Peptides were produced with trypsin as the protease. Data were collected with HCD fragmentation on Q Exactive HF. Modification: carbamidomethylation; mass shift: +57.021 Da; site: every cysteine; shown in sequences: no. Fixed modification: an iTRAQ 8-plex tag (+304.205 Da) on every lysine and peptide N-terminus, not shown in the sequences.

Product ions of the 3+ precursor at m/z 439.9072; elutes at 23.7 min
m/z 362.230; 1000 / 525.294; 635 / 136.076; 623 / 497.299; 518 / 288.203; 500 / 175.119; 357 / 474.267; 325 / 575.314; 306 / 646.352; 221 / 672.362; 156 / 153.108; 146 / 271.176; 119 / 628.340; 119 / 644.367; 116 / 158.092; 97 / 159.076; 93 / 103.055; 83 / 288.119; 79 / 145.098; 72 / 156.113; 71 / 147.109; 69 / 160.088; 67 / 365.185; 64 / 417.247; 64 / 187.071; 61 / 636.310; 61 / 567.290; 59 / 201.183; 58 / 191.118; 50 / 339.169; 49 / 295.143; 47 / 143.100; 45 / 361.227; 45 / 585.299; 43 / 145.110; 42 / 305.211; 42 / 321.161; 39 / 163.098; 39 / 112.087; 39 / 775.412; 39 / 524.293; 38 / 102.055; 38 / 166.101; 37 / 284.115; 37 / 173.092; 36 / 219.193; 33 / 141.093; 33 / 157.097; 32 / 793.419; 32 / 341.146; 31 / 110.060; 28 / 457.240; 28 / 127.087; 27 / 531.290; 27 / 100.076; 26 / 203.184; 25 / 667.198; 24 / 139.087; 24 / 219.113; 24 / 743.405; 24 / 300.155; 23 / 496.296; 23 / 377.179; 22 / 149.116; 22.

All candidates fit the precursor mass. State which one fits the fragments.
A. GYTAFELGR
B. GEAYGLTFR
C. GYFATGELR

Chosen: C (GYFATGELR).

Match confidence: 0.99
Assigned peaks: y_1 (175.119); y_2 (288.203); y_3 (417.247); y_4 (474.267); y_5 (575.314); y_6 (646.352); y_7 (793.419); b_1 (362.230); b_2 (525.294); b_3 (672.362); b_4 (743.405); y_1-NH3 (158.092); y_2-NH3 (271.176); y_4-NH3 (457.240); y_6-H2O (628.340); y_7-H2O (775.412); a_2 (497.299); a_3 (644.367); int AT-CO (145.098); int TG (159.076); int AT (173.092); int GE (187.071); int FA-CO (191.118); int FA (219.113); int TGE (288.119); int GEL (300.155); int FATG (377.179); imm. E (102.055); imm. R-NH3 (112.087); imm. Y (136.076); whole tag (305.211)